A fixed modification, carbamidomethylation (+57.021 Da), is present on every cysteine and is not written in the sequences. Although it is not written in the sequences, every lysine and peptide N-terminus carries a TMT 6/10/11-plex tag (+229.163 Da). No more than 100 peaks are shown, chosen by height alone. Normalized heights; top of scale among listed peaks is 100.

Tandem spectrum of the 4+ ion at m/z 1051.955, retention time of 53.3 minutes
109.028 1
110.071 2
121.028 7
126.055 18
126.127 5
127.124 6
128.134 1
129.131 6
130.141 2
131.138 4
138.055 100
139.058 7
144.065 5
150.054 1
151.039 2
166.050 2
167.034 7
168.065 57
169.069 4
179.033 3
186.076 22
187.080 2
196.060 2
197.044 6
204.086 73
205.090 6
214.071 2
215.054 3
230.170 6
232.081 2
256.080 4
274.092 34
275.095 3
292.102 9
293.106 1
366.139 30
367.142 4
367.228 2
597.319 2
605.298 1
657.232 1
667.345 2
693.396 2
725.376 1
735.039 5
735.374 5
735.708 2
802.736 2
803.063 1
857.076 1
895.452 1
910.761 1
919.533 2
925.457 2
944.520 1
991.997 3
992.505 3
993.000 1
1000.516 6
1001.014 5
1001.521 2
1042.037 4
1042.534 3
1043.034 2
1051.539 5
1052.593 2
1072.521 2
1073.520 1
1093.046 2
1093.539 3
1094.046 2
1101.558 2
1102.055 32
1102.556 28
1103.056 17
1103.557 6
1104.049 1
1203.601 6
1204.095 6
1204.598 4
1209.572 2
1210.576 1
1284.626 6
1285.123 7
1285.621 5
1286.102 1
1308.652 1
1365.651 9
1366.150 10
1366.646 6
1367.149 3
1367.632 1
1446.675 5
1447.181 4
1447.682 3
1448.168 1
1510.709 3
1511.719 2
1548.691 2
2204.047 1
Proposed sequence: HTEQAEFHVSDN[Glycan:HexNAc4Hex5NeuAc2]K (confidence 90%)
Modified residues: an N-glycan of composition HexNAc4Hex5NeuAc2 on N12
Matched intensity: 85%
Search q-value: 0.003
Neutral mass: 4203.791 Da
Order taken from the database: T2-E3, A5-E6, S10-D11, N12-K13
Interpreted peaks: 367.23 [b1]; 597.32 [b3]; 725.38 [b4]; 925.46 [b6]; 1072.52 [b7]; 1209.57 [b8]; 605.30 [b8++]; 1308.65 [b9]; 1510.71 [b11]; 138.06 [oxonium HexNAc fragment]; 144.07 [oxonium HexNAc fragment]; 168.07 [oxonium HexNAc-2H2O]; 186.08 [oxonium HexNAc-H2O]; 204.09 [oxonium HexNAc]; 274.09 [oxonium NeuAc-H2O]; 292.10 [oxonium NeuAc]; 366.14 [oxonium HexHexNAc]; 657.23 [oxonium HexHexNAcNeuAc]; 667.35 [Y0+++]; 735.04 [Y1+++]; 802.74 [Y2+++]; 910.76 [Y4+++]; 1000.52 [Y0++]; 1102.06 [Y1++]; 1203.60 [Y2++]; 1284.63 [Y3++]; 1365.65 [Y4++]; 1446.68 [Y5++]; 110.07 [imm H]; 230.17 [cleaved tag]; 126.13 [tag reporter]; 127.12 [tag reporter]; 128.13 [tag reporter]; 129.13 [tag reporter]; 130.14 [tag reporter]; 131.14 [tag reporter]; 139.06 [oxonium HexNAc fragment M+1]; 169.07 [oxonium HexNAc-2H2O M+1]; 187.08 [oxonium HexNAc-H2O M+1]; 205.09 [oxonium HexNAc M+1]; 275.10 [oxonium NeuAc-H2O M+1]; 293.11 [oxonium NeuAc M+1]; 367.14 [oxonium HexHexNAc M+1]; 735.37 [Y1+++ M+1]; 735.71 [Y1+++ M+2]; 1001.01 [Y0++ M+1]; 1001.52 [Y0++ M+2]; 1073.52 [b7 M+1]; 1102.56 [Y1++ M+1]; 1103.06 [Y1++ M+2]; 1103.56 [Y1++ M+3]; 1204.10 [Y2++ M+1]; 1204.60 [Y2++ M+2]; 1210.58 [b8 M+1]; 1285.12 [Y3++ M+1]; 1285.62 [Y3++ M+2]; 1366.15 [Y4++ M+1]; 1366.65 [Y4++ M+2]; 1367.15 [Y4++ M+3]; 1447.18 [Y5++ M+1]; 1447.68 [Y5++ M+2]; 1511.72 [b11 M+1]

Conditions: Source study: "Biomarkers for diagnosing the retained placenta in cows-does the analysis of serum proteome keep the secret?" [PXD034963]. Derived from Bos taurus. Experimental condition: material: serum; time: 12-24 h after calving; mixed groups: retained placenta and physiologic puerperium samples plus pooled internal standard. The peptides come from proteins digested with trypsin. What were the spectra measured on? Q Exactive.